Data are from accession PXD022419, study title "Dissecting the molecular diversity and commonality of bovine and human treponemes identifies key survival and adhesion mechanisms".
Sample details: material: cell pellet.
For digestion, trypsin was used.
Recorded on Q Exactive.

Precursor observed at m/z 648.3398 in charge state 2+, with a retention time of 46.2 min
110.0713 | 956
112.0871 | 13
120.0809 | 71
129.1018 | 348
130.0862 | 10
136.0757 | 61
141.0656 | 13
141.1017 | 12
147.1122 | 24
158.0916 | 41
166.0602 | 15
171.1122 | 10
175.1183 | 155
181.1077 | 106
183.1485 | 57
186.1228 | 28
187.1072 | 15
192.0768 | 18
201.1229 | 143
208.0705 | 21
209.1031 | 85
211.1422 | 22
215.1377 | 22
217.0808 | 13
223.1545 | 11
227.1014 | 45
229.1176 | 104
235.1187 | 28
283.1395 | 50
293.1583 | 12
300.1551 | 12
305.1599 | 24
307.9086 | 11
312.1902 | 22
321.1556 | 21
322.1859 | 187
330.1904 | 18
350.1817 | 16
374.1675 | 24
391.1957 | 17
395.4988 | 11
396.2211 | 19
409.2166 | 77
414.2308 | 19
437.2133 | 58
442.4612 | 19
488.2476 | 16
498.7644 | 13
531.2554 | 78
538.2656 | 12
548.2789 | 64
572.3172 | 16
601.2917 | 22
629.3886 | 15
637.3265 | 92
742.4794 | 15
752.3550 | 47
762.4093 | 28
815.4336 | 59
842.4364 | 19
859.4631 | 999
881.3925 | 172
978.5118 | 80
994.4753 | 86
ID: DIAHPITPEFR
Match probability: 99%
Modifications: none | Chemical formula: C59H90N16O17 | Mass error: -1.5 ppm | Cleavages seen: 7 of 10 | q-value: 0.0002 | Protein match: Putative septation protein SpoVG (spoVG, A0AA87TER2)
Peak assignments: immonium H (110.0713), immonium R-NH3 (112.0871), immonium F (120.0809), y1-NH3 (158.0916), y1 (175.1183), internal AH-CO (181.1077), internal PI-CO (183.1485), a2 (201.1229), internal AH (209.1031), internal PI (211.1422), internal IT (215.1377), internal PE (227.1014), b2 (229.1176), internal HP (235.1187), b3 (300.1551), y2-NH3 (305.1599), internal PIT (312.1902), y2 (322.1859), internal PEF (374.1675), a4 (409.2166), b4 (437.2133), y8++ (498.7644), y4-NH3 (531.2554), y4 (548.2789), y6 (762.4093), y7-NH3 (842.4364), y7 (859.4631), y8-H2O (978.5118)